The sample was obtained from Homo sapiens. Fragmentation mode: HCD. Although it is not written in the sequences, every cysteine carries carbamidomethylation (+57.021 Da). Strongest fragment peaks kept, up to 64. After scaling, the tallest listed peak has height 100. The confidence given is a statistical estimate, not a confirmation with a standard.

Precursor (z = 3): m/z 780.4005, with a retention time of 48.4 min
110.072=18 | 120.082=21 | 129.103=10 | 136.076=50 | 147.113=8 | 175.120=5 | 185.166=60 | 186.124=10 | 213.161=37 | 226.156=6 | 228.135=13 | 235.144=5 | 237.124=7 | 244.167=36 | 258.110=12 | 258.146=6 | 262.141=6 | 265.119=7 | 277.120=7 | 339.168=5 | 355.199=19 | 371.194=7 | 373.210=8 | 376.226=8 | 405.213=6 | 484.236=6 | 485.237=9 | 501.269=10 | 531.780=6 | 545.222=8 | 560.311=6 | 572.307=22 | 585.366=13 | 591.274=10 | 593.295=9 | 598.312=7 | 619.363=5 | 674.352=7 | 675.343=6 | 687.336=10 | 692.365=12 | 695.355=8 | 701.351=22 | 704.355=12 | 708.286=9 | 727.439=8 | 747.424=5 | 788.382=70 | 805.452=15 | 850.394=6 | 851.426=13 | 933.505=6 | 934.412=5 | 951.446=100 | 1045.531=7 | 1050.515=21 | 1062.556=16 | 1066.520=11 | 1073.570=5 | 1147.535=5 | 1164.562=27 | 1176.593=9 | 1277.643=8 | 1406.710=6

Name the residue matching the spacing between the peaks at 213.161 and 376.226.
The observed gap, 163.065, agrees with the residue mass of tyrosine (Y), 163.063.

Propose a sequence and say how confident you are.
LVYTTNIQELNVYSEAQEPK
Match confidence: confident

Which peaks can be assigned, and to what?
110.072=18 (?) | 120.082=21 (?) | 129.103=10 (y1-H2O) | 136.076=50 (imm Y) | 147.113=8 (y1) | 175.120=5 (?) | 185.166=60 (a2) | 186.124=10 (?) | 213.161=37 (b2) | 226.156=6 (y2-H2O) | 228.135=13 (internal NI) | 235.144=5 (?) | 237.124=7 (internal YT-CO) | 244.167=36 (y2) | 258.110=12 (internal QE) | 258.146=6 (?) | 262.141=6 (?) | 265.119=7 (internal YT) | 277.120=7 (?) | 339.168=5 (?) | 355.199=19 (y3-H2O) | 371.194=7 (internal IQE) | 373.210=8 (y3) | 376.226=8 (b3) | 405.213=6 (?) | 484.236=6 (?) | 485.237=9 (internal NIQE) | 501.269=10 (y4) | 531.780=6 (?) | 545.222=8 (?) | 560.311=6 (b5-H2O) | 572.307=22 (y5) | 585.366=13 (?) | 591.274=10 (?) | 593.295=9 (?) | 598.312=7 (?) | 619.363=5 (?) | 674.352=7 (b6-H2O) | 675.343=6 (b6-NH3) | 687.336=10 (?) | 692.365=12 (b6) | 695.355=8 (?) | 701.351=22 (y6) | 704.355=12 (?) | 708.286=9 (?) | 727.439=8 (?) | 747.424=5 (?) | 788.382=70 (y7) | 805.452=15 (b7) | 850.394=6 (?) | 851.426=13 (?) | 933.505=6 (b8) | 934.412=5 (y8-NH3) | 951.446=100 (y8) | 1045.531=7 (b9-NH3) | 1050.515=21 (y9) | 1062.556=16 (b9) | 1066.520=11 (?) | 1073.570=5 (?) | 1147.535=5 (y10-NH3) | 1164.562=27 (y10) | 1176.593=9 (?) | 1277.643=8 (y11) | 1406.710=6 (?)

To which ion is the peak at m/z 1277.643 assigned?
That's y11 at m/z 1277.643, in other words the last 11 residues (LNVYSEAQEPK), charge 1+.

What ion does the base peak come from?
The identity of the m/z 951.446 peak is y8: the last 8 residues (YSEAQEPK), charge 1+.

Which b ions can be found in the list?
b2, b3, b6, b7, b8 and b9.